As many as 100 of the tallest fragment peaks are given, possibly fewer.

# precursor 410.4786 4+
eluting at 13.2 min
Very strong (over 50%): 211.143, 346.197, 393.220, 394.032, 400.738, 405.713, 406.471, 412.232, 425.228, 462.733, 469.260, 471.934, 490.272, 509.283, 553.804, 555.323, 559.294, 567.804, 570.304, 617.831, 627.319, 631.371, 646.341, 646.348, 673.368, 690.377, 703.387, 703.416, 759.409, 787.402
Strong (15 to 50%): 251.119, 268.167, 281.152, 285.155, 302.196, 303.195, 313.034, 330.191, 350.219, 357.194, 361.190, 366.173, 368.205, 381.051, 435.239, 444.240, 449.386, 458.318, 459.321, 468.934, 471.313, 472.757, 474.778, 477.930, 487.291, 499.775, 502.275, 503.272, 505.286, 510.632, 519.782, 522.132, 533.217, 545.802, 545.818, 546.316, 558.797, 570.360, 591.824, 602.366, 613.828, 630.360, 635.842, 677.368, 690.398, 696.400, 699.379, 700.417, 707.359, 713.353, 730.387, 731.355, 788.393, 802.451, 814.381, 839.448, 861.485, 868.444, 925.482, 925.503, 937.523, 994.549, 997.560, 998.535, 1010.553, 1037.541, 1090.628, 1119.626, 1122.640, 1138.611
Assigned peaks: 330.191 b3-H2O; 350.219 y3-H2O; 393.220 y11 3+; 412.232 y12 3+; 425.228 b9 2+; 444.240 b5-H2O; 468.934 y14 3+; 472.757 b10-H2O 2+; 505.286 y4; 545.802 y10 2+; 558.797 b12-H2O 2+; 559.294 b12-NH3 2+; 567.804 b12 2+; 617.831 y12 2+; 627.319 b13-H2O 2+; 646.348 y13 2+; 677.368 y6; 1090.628 y10
Sequences that fit:
- HPLGGSGSRITAHLVH (95%)
Modified residues: none
Chemical formula: C71H115N25O20
Calculated mass: 1637.8750 Da
Precursor mass error: +6.3 ppm
Bonds covered: 8 of 15
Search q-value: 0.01
Protein match: 3-ketoacyl-CoA thiolase, mitochondrial (Acaa2, Q8BWT1)
Neutral mass: 1637.885 Da
Residues whose order the peaks leave open: H1-P2, G7-R9, T11-A12, H13-H16

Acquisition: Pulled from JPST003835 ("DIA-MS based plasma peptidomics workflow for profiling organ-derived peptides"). The sample is from Mus musculus. Sample conditions: material: liver; extract: endogenous peptide extract. The peptides were analyzed without enzymatic digestion. Mass spectrometer: timsTOF HT.